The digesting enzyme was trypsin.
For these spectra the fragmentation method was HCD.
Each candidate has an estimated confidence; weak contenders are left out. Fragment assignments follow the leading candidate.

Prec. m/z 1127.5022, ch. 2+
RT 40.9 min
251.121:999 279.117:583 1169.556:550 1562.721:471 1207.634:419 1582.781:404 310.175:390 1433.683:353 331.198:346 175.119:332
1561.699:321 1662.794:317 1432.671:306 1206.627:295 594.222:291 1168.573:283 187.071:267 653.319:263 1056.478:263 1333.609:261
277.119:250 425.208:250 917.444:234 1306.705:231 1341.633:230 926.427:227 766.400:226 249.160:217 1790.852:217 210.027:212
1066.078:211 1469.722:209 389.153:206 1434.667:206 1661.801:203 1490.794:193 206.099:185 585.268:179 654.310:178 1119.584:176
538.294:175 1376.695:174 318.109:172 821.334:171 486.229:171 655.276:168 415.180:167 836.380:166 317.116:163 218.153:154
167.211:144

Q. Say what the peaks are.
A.
310.18  y2+ +YK
425.21  y3+ +D
538.29  y4+ +I
653.32  y5+ +D
766.40  y6+ +L
926.43  y7+ +C(+57.02)
1168.57  y9+ +IE
1432.67  y11+ +TY
1561.70  y12+ +E
279.12  b2+ +MF
594.22  b5+ +EGE
251.12  a2+
389.15  int. C(+57.02)LD
415.18  int. EGEV
1433.68  y11+ isotope

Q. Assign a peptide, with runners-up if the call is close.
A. MFEGEVETYIEC(+57.02)LDIDYK, probability 99%

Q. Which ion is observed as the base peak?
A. Ion a2+ is the peak at m/z 251.121: the first 2 residues (MF), charge 1+, minus CO.

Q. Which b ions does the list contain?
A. b2 and b5.

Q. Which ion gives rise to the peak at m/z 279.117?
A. m/z 279.117 is identified as b2+, representing the first 2 residues (MF), charge 1+.